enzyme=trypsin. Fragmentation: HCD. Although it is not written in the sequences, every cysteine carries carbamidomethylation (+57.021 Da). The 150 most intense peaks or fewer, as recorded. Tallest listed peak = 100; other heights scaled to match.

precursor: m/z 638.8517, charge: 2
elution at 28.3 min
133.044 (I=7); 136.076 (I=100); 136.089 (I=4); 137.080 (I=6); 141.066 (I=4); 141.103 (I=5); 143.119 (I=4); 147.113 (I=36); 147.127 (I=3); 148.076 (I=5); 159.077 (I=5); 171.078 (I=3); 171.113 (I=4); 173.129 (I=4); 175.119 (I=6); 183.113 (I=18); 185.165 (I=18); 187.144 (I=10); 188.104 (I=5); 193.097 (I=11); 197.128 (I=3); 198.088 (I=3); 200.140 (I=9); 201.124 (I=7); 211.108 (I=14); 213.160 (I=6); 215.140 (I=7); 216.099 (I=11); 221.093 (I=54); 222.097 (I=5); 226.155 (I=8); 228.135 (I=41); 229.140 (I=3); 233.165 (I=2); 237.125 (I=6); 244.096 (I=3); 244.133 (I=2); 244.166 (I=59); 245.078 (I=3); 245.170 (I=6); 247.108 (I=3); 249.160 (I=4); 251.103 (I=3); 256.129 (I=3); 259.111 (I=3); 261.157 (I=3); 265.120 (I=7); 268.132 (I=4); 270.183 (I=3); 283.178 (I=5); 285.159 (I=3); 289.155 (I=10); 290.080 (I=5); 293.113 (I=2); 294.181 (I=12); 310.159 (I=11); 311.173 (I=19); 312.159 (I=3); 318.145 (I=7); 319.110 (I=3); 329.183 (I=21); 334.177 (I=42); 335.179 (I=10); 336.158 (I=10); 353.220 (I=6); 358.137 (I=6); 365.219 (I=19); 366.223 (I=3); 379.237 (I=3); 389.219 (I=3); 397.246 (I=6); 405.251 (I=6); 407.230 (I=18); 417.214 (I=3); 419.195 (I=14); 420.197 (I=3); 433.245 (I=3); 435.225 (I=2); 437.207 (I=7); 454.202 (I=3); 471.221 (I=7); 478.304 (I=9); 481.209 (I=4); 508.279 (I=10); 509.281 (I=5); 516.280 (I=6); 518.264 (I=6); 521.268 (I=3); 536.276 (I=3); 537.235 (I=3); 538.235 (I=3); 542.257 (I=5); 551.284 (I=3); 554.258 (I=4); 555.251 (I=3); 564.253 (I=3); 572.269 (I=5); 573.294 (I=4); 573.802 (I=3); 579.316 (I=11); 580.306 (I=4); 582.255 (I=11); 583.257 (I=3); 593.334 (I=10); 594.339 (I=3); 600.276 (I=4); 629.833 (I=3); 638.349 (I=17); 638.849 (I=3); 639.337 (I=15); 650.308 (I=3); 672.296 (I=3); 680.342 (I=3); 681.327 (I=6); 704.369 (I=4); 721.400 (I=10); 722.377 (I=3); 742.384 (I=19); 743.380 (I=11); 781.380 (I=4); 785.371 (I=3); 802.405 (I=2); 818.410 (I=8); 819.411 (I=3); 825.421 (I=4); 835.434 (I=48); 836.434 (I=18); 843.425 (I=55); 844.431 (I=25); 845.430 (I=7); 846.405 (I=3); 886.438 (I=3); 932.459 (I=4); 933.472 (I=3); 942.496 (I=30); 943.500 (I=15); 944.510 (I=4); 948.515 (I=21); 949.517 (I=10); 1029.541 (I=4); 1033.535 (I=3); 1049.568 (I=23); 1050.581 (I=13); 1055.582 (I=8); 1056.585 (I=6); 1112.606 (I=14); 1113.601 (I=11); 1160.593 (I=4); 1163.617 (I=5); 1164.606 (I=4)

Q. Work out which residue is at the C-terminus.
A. It is lysine (K).

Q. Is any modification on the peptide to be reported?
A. No, none to report.

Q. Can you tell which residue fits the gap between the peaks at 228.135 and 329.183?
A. They sit 101.048 apart, and that matches threonine (T) (residue mass 101.048).

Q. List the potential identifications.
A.
  LNTLNQDIAFK	99%

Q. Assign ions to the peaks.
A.
- 147.113: y(1)
- 294.181: y(2)
- 365.219: y(3)
- 478.304: y(4)
- 593.334: y(5)
- 835.434: y(7)
- 948.515: y(8)
- 1049.568: y(9)
- 1163.617: y(10)
- 228.135: b(2)
- 329.183: b(3)
- 704.369: y(6)-NH3
- 818.410: y(7)-NH3
- 516.280: y(9)-H2O²⁺
- 211.108: b(2)-NH3
- 311.173: b(3)-H2O
- 312.159: b(3)-NH3
- 781.380: b(7)-H2O
- 200.140: a(2)
- 638.849: prec²⁺
- 358.137: internal-NQD
- 471.221: internal-LNQD
- 229.140: b(2) M+1
- 366.223: y(3) M+1
- 594.339: y(5) M+1
- 819.411: y(7)-NH3 M+1
- 836.434: y(7) M+1
- 949.517: y(8) M+1
Probably mixed in: YGLVTYATYPK (2+, m/z 638.34): b(2) 221.093, y(2) 244.166, b(3) 334.177, y(3) 407.230, b(4) 433.245, y(4) 508.279, y(5) 579.316, y(6) 742.384, y(7) 843.425, y(8) 942.496, y(9) 1055.582, y(10) 1112.606